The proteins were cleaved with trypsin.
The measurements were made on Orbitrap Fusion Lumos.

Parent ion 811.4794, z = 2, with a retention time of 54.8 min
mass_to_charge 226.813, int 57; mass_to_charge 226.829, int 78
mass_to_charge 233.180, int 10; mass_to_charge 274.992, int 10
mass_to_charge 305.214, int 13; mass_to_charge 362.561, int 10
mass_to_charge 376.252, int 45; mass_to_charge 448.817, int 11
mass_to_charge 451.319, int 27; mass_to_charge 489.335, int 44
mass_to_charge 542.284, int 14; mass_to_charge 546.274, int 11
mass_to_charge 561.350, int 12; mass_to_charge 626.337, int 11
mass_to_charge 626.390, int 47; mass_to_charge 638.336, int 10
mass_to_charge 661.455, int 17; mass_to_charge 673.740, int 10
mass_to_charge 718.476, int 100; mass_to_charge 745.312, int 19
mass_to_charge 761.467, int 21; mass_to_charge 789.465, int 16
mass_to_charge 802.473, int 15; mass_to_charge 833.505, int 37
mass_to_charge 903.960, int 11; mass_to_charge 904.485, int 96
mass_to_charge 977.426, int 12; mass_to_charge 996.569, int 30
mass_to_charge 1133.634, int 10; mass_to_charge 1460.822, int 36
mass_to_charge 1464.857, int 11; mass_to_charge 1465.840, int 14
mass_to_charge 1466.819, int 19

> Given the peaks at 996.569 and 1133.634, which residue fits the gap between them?
The gap equals 137.065 and corresponds to histidine (H), which has a residue mass of 137.059.

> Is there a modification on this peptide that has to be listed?
Yes, it is modified: a TMTpro tag on the N-terminus, deamidation on N5 and a TMTpro tag on K9.

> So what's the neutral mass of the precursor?
1620.944 Da, which is the difference m/z − 1.00728 multiplied by 2.

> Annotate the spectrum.
whole tag 305.214 | b1 376.252 | y1 451.319 | b2 489.335 | b3 626.390 | y3 661.455 | y4 718.476 | a4 761.467 | b4 789.465 | precursor-H2O 2+ 802.473 | y5 833.505 | b5 904.485 | y6 996.569 | y7 1133.634

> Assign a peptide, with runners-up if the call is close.
#1 [+304.2071]-AIHYN[+0.9840]GPLK[+304.2071]: near certain, 99%

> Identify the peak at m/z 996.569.
The peak at m/z 996.569 comes from y6, that is, the last 6 residues (YNGPLK), charge 1+.

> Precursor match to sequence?
theoretical_mz=811.4815; error=-2.6 ppm.

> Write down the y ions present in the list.
y1, y3, y4, y5, y6 and y7.

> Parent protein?
Regulator protein pilR (pilR, Q6MMW0), residues 183 to 191.